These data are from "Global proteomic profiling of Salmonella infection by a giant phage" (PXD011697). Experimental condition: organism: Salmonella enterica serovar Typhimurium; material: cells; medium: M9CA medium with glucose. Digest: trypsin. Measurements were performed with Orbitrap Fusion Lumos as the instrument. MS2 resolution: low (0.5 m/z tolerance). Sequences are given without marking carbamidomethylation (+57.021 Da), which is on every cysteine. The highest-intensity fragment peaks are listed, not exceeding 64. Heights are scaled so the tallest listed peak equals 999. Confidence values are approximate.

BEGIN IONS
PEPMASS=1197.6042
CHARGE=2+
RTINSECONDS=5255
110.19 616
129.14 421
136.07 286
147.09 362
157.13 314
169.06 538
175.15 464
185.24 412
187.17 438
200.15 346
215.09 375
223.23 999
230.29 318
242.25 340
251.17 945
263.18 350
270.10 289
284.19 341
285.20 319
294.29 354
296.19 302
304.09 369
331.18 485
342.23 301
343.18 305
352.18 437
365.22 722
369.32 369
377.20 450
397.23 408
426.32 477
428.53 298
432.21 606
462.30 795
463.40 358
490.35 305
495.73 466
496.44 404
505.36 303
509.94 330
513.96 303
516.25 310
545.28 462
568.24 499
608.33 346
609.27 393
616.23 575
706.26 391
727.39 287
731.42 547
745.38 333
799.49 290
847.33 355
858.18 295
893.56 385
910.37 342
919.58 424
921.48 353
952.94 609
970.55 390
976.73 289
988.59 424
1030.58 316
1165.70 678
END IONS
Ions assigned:
| m/z | ion |
|---|---|
| 147.09 | y1 +K |
| 294.29 | y2 +M(+15.99) |
| 365.22 | y3 +A |
| 609.27 | y5 +LM |
| 921.48 | y8 +LQA |
| 251.17 | b2 +HI |
| 352.18 | b3 +T |
| 568.24 | b5 +TD |
| 731.42 | b6 +Y |
| 858.18 | b15++ |
| 129.14 | y1-H2O |
| 223.23 | a2 |
| 136.07 | immonium Y |
Proposed peptide: HITTDYKDETGVLLQALMAM(+15.99)K
Probability correct: 95%
Lower-ranked matches: HITTDYKDETGVLLQALM(+15.99)AMK (prob. 5%)
Same sequence; the site is what is uncertain.
Modifications: oxidation on M20
Theoretical neutral mass: 2393.1971 Da
Error: -1.3 ppm
Residues the ladder does not order: H1-I2, T4-D5, K7-L13, L14-Q15, L17-M18